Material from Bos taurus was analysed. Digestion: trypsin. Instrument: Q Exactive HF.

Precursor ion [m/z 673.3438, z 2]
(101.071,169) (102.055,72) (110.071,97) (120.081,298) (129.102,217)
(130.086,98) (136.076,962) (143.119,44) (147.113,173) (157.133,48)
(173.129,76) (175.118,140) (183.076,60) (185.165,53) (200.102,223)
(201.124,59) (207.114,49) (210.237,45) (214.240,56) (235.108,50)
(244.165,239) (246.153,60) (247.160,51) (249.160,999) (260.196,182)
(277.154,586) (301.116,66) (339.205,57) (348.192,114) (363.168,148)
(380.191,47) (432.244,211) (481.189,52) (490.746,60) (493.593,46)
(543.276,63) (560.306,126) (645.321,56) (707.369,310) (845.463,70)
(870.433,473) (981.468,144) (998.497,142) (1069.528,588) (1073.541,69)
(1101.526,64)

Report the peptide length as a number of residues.
The peptide has 11 residues.

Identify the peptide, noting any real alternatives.
LYAQYFQGDLK
Assignment confidence: very strong, 99%

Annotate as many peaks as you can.
101.07 imm(Q); 120.08 imm(F); 129.10 y1-H2O; 130.09 y1-NH3; 136.08 imm(Y); 147.11 y1; 200.10 internal-AQ; 207.11 internal-YA-CO; 235.11 internal-YA; 249.16 a2; 260.20 y2; 277.15 b2; 301.12 internal-QGD; 348.19 b3; 363.17 internal-YAQ; 432.24 y4; 490.75 y8-H2O^2; 543.28 y5-NH3; 560.31 y5; 707.37 y6; 870.43 y7; 981.47 y8-NH3; 998.50 y8; 1069.53 y9

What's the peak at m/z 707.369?
It is y6 at m/z 707.369: the last 6 residues (FQGDLK), charge 1+.

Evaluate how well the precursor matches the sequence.
The theoretical m/z is 673.3430, which gives an error of +1.2 ppm.

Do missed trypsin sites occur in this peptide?
None present.

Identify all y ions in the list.
y1, y2, y4, y5, y6, y7, y8 and y9.